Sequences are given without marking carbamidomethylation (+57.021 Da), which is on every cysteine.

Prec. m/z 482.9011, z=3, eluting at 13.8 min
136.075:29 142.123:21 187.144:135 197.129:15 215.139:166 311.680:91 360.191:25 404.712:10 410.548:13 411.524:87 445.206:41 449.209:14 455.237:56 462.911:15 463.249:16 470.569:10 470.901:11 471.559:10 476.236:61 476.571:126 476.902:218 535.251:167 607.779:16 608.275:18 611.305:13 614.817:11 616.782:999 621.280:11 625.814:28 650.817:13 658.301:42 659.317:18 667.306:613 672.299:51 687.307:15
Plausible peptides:
#1 ITYCTADGRHPR: almost certain, 99%
PTMs: only the fixed ones | Molecular formula: C60H95N21O19S | Calculated mass: 1445.6834 Da | Error: -1.3 ppm | Share of listed intensity explained: 86% | Bonds covered: 6 of 11 | Order taken from the database: A6-D7, G8-R12
Assignments:
311.68 y5²⁺
404.71 y7²⁺ +AD
455.24 y8²⁺ +T
535.25 y9²⁺ +C
616.78 y10²⁺ +Y
411.52 y10³⁺
667.31 y11²⁺ +T
445.21 y11³⁺
215.14 b2 +IT
607.78 y10-H2O²⁺
608.28 y10-NH3²⁺
658.30 y11-H2O²⁺
197.13 b2-H2O
360.19 b3-H2O
187.14 a2
476.90 p-H2O³⁺
136.08 imm. Y

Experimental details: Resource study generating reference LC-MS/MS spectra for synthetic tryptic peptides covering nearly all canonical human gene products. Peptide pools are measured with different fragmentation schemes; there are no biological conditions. Recorded for this sample: run type: standard. Fragmentation | HCD. The peptides are synthetic standards.